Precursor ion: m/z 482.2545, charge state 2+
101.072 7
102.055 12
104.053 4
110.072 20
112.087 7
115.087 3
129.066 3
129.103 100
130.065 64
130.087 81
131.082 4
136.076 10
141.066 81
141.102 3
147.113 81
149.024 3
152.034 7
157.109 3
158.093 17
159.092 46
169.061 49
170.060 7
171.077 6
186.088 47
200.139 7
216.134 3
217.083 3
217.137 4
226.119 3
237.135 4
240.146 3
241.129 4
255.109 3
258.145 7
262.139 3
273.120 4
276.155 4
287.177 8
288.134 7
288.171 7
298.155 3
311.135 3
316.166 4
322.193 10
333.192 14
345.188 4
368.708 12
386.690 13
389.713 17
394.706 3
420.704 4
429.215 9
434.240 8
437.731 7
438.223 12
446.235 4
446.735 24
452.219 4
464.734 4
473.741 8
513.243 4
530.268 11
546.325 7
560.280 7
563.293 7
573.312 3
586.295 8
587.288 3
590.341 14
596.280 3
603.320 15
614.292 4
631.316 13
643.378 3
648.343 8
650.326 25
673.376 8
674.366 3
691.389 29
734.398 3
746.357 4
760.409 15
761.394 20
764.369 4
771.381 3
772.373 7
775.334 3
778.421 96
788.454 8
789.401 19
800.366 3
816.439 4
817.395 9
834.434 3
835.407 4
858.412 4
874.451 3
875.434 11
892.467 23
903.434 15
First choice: ANSTRTWK
ID confidence: 0.99
PTMs: none | Calculated monoisotopic mass: 962.4934 Da | Precursor error: +1.1 ppm | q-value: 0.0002
Fragment annotation:
112.087,imm R-NH3
129.103,y_1-H2O
130.087,y_1-NH3
147.113,y_1
158.093,a_2
159.092,imm W
169.061,b_2-NH3
186.088,b_2
255.109,b_3-H2O
273.120,b_3
288.134,internal TW
333.192,y_2
345.188,internal STR
389.713,y_6^2
434.240,y_3
437.731,y_7-H2O^2
438.223,y_7-NH3^2
446.235,internal STRT
446.735,y_7^2
473.741,precursor-NH3^2
513.243,b_5-NH3
530.268,b_5
573.312,y_4-NH3
590.341,y_4
603.320,a_6
614.292,b_6-NH3
631.316,b_6
673.376,y_5-H2O
674.366,y_5-NH3
691.389,y_5
760.409,y_6-H2O
761.394,y_6-NH3
778.421,y_6
789.401,a_7
800.366,b_7-NH3
817.395,b_7
874.451,y_7-H2O
875.434,y_7-NH3
892.467,y_7

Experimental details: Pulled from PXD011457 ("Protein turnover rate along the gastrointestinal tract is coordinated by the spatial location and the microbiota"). Derived from Mus musculus. Conditions of this sample: treatment: germ-free. Proteolysis: trypsin. Acquired with HCD fragmentation.